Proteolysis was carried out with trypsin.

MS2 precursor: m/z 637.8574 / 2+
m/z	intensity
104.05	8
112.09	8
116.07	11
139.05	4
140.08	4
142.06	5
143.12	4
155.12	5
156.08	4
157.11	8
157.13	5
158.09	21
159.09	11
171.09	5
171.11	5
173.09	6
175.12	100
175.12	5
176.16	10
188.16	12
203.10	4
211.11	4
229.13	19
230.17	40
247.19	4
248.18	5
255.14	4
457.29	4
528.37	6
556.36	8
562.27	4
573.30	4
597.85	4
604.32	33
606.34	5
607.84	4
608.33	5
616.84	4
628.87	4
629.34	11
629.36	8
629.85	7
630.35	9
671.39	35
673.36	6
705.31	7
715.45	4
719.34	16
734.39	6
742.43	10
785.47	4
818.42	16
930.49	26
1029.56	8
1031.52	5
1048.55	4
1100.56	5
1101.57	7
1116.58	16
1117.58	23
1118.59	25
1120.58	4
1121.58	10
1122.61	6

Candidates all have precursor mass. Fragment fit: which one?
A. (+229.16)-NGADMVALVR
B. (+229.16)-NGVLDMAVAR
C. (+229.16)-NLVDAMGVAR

C, sequence (+229.16)-NLVDAMGVAR.

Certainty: 0.99
Annotated peaks:
  104.05 immonium M
  112.09 immonium R-NH3
  143.12 int(VA-CO)
  157.11 y1-H2O
  158.09 y1-NH3
  171.11 int(VA)
  175.12 y1
  229.13 y2-NH3
  230.17 cleaved tag
  457.29 b2
  528.37 a3
  556.36 b3
  604.32 y6
  629.34 p-NH3^2
  671.39 b4
  719.34 y7
  742.43 b5
  818.42 y8
  930.49 b7
  1029.56 b8